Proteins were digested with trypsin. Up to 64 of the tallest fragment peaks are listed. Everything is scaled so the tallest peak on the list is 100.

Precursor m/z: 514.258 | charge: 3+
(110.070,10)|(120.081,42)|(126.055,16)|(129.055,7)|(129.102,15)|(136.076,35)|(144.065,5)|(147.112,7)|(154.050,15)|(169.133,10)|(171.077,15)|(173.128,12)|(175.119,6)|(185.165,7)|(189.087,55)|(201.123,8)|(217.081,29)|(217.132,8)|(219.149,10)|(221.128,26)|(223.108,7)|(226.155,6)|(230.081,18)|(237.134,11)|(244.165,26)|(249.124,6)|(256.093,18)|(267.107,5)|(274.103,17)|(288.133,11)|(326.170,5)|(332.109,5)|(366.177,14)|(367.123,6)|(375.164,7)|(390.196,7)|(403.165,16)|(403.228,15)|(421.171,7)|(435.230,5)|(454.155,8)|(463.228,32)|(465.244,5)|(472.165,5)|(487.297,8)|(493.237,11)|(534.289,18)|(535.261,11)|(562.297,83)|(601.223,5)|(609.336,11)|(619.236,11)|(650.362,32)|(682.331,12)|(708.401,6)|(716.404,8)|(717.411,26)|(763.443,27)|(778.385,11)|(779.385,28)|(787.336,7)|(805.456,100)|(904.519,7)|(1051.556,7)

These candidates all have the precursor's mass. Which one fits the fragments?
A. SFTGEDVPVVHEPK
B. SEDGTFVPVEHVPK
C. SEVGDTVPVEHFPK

Pick B, SEDGTFVPVEHVPK. A count of matched b and y ions gives 7 for A, 9 for B and 3 for C.

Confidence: 99%
What each peak is: y7 at 805.456; int PVEHV at 562.297; a2 at 189.087; Imm-F at 120.081; int PVEH at 463.228; b2 at 217.081; y2 at 244.165; int DGT-H2O at 256.093; int DGT at 274.103; y7^2 at 403.228; y1-H2O at 129.102; int VEH at 366.177; b6-H2O at 619.236; y5 at 609.336; Imm-H at 110.070; int DGTF at 421.171; y8 at 904.519; y1 at 147.112; y2-H2O at 226.155; y6 at 708.401; b3 at 332.109; int PVE at 326.170; int VEHV at 465.244; b5-H2O at 472.165